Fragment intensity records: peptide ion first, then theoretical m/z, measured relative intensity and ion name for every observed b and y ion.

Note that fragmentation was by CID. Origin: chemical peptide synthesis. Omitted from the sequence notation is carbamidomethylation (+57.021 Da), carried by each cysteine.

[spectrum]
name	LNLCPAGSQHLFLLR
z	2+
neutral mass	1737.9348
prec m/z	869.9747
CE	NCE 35
mass       height     ion
================================
288.203    2          y2
341.218    8          b3
401.287    7          y3
501.249    7          b4
507.298    1          y8^2+
535.809    2          y9^2+
548.355    13         y4
571.327    3          y10^2+
596.301    1          b11^2+
598.302    1          b5
619.854    31         y11^2+
661.440    8          y5
669.339    2          b6
699.869    33         y12^2+
726.360    2          b7
726.377    2          b13^2+
756.411    26         y13^2+
782.919    3          b14^2+
798.498    9          y6
813.392    8          b8
813.433    8          y14^2+
926.557    6          y7
941.451    2          b9
1013.589   6          y8
1070.611   17         y9
1078.510   5          b10
1141.648   5          y10
1191.594   11         b11
1238.700   100        y11
1338.662   6          b12
1398.731   8          y12
1451.746   4          b13
1511.815   1          y13
1564.830   7          b14

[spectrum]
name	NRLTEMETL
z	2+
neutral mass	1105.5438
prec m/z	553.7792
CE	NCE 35
mass       height     ion
================================
233.150    19         y2
243.145    2          b4^2+
271.151    4          b2
362.192    8          y3
373.187    1          b6^2+
384.235    4          b3
437.708    8          b7^2+
485.283    12         b4
488.232    100        b8^2+
493.233    10         y4
614.326    14         b5
622.275    6          y5
723.323    2          y6
745.366    18         b6
836.407    4          y7
874.409    44         b7
975.456    15         b8
992.508    1          y8

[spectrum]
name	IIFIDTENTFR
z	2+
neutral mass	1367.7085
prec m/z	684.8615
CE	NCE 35
mass       height     ion
================================
227.175    21         b2
322.187    7          y2
374.244    34         b3
423.235    7          y3
441.701    1          y7^2+
487.328    16         b4
498.243    1          y8^2+
537.278    16         y4
571.777    73         y9^2+
602.355    14         b5
628.320    5          y10^2+
666.321    13         y5
703.403    4          b6
767.368    23         y6
832.445    7          b7
882.395    77         y7
946.488    4          b8
995.479    40         y8
1047.536   6          b9
1142.548   100        y9
1194.604   2          b10
1255.632   1          y10

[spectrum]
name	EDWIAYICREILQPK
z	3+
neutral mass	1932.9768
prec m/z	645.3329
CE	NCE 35
mass       height     ion
================================
243.158    2          y4^2+
244.166    3          y2
245.077    2          b2
364.221    1          y6^2+
372.224    3          y3
431.156    4          b3
442.272    7          y7^2+
485.308    16         y4
522.287    21         y8^2+
544.240    6          b4
578.829    43         y9^2+
598.392    14         y5
604.282    2          b9^2+
615.277    9          b5
660.361    98         y10^2+
668.803    1          b10^2+
695.879    100        y11^2+
725.345    1          b11^2+
727.435    5          y6
752.421    23         y12^2+
778.341    1          b6
781.887    3          b12^2+
845.461    29         y13^2+
845.917    29         b13^2+
883.536    1          y7
891.425    1          b7
894.443    2          b14^2+
1043.567   1          y8
1051.455   1          b8
1319.714   2          y10
1449.683   1          b11

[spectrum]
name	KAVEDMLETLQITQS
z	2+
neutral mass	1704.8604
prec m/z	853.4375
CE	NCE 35
mass       height     ion
================================
299.208    3          b3
335.156    25         y3
394.205    1          b7^2+
428.250    6          b4
448.240    12         y4
509.250    2          b9^2+
543.277    7          b5
565.792    2          b10^2+
576.299    33         y5
629.821    13         b11^2+
674.318    16         b6
686.363    43         b12^2+
689.383    16         y6
736.887    29         b13^2+
787.402    50         b7
790.430    35         y7
800.916    49         b14^2+
916.444    76         b8
919.473    24         y8
1017.492   35         b9
1032.557   10         y9
1130.576   79         b10
1163.598   4          y10
1258.635   67         b11
1278.625   3          y11
1371.719   100        b12
1407.667   4          y12
1472.766   37         b13
1506.736   1          y13
1577.773   1          y14

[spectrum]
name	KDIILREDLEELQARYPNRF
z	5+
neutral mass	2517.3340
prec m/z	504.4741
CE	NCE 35
mass       height     ion
================================
166.086    1          y1
235.652    1          b4^2+
244.129    1          b2
247.166    1          b6^3+
267.145    1          y4^2+
292.194    1          b5^2+
308.500    1          y7^3+
322.187    1          y2
328.522    1          b8^3+
348.677    1          y5^2+
351.186    6          y8^3+
357.213    1          b3
366.217    1          b9^3+
370.245    1          b6^2+
388.881    16         y9^3+
409.231    6          b10^3+
426.727    4          y6^2+
431.895    4          y10^3+
434.766    1          b7^2+
436.230    1          y3
452.245    9          b11^3+
462.246    26         y7^2+
474.909    2          y11^3+
489.940    15         b12^3+
492.280    7          b8^2+
526.275    64         y8^2+
532.626    3          b13^3+
533.283    3          y4
548.822    23         b9^2+
556.305    2          b14^3+
582.817    12         y9^2+
583.381    15         b5
593.960    1          y14^3+
608.339    1          b15^3+
613.343    16         b10^2+
647.339    25         y10^2+
662.693    1          b16^3+
677.864    100        b11^2+
695.044    1          b17^3+
696.346    1          y5
711.860    2          y11^2+
721.383    1          y17^3+
733.059    1          b18^3+
734.406    10         b12^2+
739.482    1          b6
768.402    1          y12^2+
785.092    1          b19^3+
797.420    1          y19^3+
798.436    1          b13^2+
825.915    1          y13^2+
833.954    1          b14^2+
852.448    1          y6
868.525    1          b7
890.437    1          y14^2+
923.485    1          y7
968.487    1          y15^2+
983.552    1          b8
1225.679   1          b10